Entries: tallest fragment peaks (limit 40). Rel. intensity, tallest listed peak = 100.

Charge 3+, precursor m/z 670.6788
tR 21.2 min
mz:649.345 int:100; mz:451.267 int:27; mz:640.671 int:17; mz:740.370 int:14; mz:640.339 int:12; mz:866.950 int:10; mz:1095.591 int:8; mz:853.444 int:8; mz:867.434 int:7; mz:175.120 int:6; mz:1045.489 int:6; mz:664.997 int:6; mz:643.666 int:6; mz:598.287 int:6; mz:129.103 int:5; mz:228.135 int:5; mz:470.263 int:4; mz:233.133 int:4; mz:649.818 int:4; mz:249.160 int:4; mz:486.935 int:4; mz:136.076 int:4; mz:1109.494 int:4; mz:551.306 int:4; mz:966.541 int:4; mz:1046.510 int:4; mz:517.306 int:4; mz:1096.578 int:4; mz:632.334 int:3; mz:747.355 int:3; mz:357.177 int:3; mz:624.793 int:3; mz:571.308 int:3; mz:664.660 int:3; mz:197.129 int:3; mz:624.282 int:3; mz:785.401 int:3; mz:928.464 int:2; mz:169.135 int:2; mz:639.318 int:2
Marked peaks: 175.120 = y1, 517.306 = y4, 632.334 = y5, 451.267 = y7^2+, 551.306 = y9^2+, 624.282 = b5, 1109.494 = b9, 747.355 = b12^2+, 785.401 = y13-NH3^2+, 866.950 = y14-NH3^2+, 197.129 = b2-CH4SO, 233.133 = a2, 649.345 = precursor-CH4SO^3+, 664.660 = precursor-H2O^3+, 664.997 = precursor-NH3^3+, 357.177 = int DQL, 136.076 = Y immonium
Best candidate: M(+15.99)LYEAREAELRDQLTR
Est. probability: 0.90
PTMs: oxidation on M1 | Molecular formula: C84H140N26O29S | Mass error: +7.2 ppm | Share of listed intensity explained: 58% | Bond coverage: 6 of 15 | Source protein: PD-(D/E)XK nuclease family transposase (DEACI_2145, A0A8S0X265) | Taxon: Acididesulfobacillus acetoxydans | Neutral mass: 2009.015 Da

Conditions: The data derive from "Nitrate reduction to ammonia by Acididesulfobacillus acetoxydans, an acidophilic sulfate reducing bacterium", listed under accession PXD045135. The biological source of the sample is Acididesulfobacillus acetoxydans. Conditions of this sample: strain: DSM 29876; material: cells; medium: anoxic basal medium with glycerol and yeast extract; time: mid-exponential phase; treatment: sulfate as electron acceptor (20 mM sulfate). The proteins were cleaved with trypsin. Spectra were acquired by HCD fragmentation; the instrument was Orbitrap Exploris 480.